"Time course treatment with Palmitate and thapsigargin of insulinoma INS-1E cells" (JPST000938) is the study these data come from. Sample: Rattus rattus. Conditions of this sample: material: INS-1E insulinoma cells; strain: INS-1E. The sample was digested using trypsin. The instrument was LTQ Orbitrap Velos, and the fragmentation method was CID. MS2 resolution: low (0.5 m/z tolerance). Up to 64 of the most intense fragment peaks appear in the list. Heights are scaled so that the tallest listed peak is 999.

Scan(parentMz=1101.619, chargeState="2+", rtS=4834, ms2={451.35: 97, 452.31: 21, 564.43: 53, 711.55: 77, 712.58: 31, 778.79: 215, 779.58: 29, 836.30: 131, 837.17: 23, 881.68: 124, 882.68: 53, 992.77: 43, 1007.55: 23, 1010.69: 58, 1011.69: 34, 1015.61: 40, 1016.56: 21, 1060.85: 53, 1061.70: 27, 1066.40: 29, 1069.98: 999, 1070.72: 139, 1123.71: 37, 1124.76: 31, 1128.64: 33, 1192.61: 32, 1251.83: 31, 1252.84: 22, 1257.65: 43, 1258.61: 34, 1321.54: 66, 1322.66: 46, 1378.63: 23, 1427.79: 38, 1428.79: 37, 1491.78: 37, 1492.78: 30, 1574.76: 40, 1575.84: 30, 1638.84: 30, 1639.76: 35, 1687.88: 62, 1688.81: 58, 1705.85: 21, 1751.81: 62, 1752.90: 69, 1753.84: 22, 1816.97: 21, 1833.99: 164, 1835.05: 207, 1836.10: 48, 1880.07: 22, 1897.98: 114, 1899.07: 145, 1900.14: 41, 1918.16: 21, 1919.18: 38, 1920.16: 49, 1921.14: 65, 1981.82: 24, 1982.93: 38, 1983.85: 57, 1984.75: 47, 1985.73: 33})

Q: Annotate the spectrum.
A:
* 451.35 = y1
* 452.31 = y1 M+1
* 564.43 = y2
* 711.55 = y3
* 712.58 = y3 M+1
* 778.79 = y8(2+)
* 836.30 = y9(2+)
* 881.68 = y5
* 882.68 = y5 M+1
* 992.77 = y6-H2O
* 1010.69 = y6
* 1011.69 = y6 M+1
* 1123.71 = y7
* 1124.76 = y7 M+1
* 1192.61 = b7
* 1321.54 = b8
* 1322.66 = b8 M+1
* 1378.63 = b9
* 1491.78 = b10
* 1492.78 = b10 M+1
* 1638.84 = b11
* 1639.76 = b11 M+1
* 1751.81 = b12
* 1752.90 = b12 M+1
* 1899.07 = y11
* 1900.14 = y11 M+1

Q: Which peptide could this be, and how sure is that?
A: [Acetyl]-M[Oxidation]NIDDK[iTRAQ8plex]LEGLFLK[iTRAQ8plex] (0.99)

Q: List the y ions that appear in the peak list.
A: y1, y2, y3, y5, y6, y7, y8, y9 and y11.

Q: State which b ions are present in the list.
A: b7, b8, b9, b10, b11 and b12.

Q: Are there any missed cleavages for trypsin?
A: Yes: after K6 (1 in all).

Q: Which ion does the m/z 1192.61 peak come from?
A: m/z 1192.61: b7, the first 7 residues (MNIDDKL), charge 1+.